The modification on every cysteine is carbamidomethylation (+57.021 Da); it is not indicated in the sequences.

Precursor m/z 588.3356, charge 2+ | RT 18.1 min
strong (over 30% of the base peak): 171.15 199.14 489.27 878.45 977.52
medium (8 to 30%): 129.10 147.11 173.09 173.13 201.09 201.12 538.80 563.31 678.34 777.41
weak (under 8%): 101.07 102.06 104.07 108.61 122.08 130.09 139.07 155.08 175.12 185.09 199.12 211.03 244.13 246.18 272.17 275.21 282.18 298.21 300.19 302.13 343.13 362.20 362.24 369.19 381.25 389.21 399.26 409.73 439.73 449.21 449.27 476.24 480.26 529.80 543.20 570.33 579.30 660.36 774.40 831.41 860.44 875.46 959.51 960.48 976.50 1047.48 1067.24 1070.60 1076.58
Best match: VVVTVDNSSKK (0.99)
Calculated monoisotopic mass: 1174.6558 Da; Mass error: +0.8 ppm; Bond coverage: 10 of 10; Precursor neutral mass: 1174.657 Da; Residues the ladder does not order: none
Annotation:
147.11,y1
275.21,y2
362.24,y3
449.27,y4
563.31,y5
678.34,y6
777.41,y7
389.21,y7++
878.45,y8
439.73,y8++
977.52,y9
489.27,y9++
538.80,y10++
199.14,b2
298.21,b3
399.26,b4
129.10,y1-H2O
130.09,y1-NH3
860.44,y8-H2O
959.51,y9-H2O
480.26,y9-H2O++
529.80,y10-H2O++
381.25,b4-H2O
171.15,a2
173.13,internal VT-CO
201.12,internal VT
282.18,internal VVT-H2O
300.19,internal VVT

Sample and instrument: The biological source of the sample is Marchantia polymorpha. Sample details: run type: fraction series; material: thallus with rhizoids; pooled conditions: Tak-1, Tak-2, Mpfer-1, Mpmri-1; extract: strong cation exchange fractionation; fraction: SCX fraction 6. Digestion protease: trypsin. The mass spectrometer used was Q Exactive Plus, with HCD as the fragmentation method.